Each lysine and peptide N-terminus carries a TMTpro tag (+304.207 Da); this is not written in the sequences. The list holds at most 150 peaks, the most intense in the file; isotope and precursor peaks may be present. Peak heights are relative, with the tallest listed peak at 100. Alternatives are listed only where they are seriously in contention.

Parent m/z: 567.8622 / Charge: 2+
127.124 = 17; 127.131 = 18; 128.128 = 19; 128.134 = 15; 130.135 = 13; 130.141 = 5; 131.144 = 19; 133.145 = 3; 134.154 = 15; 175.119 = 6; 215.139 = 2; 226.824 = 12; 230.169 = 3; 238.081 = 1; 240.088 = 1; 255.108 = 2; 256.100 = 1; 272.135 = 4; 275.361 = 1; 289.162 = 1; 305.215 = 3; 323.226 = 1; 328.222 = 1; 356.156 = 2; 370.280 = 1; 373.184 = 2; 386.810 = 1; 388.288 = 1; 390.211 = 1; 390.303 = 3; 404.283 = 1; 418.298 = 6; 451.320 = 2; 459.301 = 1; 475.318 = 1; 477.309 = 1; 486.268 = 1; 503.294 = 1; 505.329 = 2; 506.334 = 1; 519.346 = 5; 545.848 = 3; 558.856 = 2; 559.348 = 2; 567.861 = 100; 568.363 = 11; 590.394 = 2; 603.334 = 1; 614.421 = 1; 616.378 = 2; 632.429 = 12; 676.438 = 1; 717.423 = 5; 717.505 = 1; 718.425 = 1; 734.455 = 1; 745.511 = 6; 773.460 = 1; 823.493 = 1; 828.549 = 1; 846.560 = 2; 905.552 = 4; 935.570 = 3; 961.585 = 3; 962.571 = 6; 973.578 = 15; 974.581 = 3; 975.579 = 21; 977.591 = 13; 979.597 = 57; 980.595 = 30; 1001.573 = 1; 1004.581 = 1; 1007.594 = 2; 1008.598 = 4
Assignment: ITLLTNR (very high)
Error: +0.5 ppm; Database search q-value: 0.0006; Neutral mass: 1133.710 Da; Order not shown by the fragments: none
Annotation:
175.119,y1
289.162,y2
390.211,y3
503.294,y4
616.378,y5
717.423,y6
418.298,b1
519.346,b2
632.429,b3
745.511,b4
846.560,b5
272.135,y2-NH3
373.184,y3-NH3
486.268,y4-NH3
614.421,b3-H2O
828.549,b5-H2O
390.303,a1
558.856,p-H2O++
559.348,p-NH3++
567.861,p++
328.222,int(TLL)
305.215,cleaved tag
127.124,reporter
127.131,reporter
128.128,reporter
128.134,reporter
130.135,reporter
130.141,reporter
131.144,reporter
133.145,reporter
134.154,reporter
568.363,p++ iso1
718.425,y6 iso1

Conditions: Digested with trypsin. Mass spectrometer: Orbitrap Fusion Lumos.